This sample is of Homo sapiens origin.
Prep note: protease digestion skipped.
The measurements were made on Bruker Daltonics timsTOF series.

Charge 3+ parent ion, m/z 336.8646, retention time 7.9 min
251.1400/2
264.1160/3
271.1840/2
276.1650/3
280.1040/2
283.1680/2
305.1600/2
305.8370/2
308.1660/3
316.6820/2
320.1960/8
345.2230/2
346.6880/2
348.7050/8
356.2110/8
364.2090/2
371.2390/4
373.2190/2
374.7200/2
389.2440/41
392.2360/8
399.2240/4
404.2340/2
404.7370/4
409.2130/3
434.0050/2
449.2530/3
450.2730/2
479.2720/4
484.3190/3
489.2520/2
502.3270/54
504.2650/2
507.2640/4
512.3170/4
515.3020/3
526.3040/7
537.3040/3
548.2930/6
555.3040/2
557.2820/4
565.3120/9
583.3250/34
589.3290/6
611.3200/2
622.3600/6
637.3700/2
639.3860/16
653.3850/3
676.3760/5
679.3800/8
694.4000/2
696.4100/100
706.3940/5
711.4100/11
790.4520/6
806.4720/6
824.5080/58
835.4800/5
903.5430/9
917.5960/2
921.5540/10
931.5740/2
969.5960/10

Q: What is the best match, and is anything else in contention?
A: SPKGHLTRL, 99%

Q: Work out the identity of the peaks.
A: y6 (696.41) | y7 (824.51) | y4 (502.33) | y3 (389.24) | y5 (639.39) | y8 (921.55) | y8-H2O (903.54) | y5++ (320.20) | y6++ (348.71) | y6-NH3 (679.38) | y7-H2O (806.47) | y5-NH3 (622.36) | y3-H2O (371.24) | b5 (507.26) | a5 (479.27) | y4-H2O (484.32) | int(GHLT) (409.21) | int(GHL) (308.17) | b5-H2O (489.25) | int(PKG) (283.17) | y7-NH3++ (404.23)

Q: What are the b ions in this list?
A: b5.

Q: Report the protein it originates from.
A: DNA-3-methyladenine glycosylase (MPG, P29372), residues 78 to 86.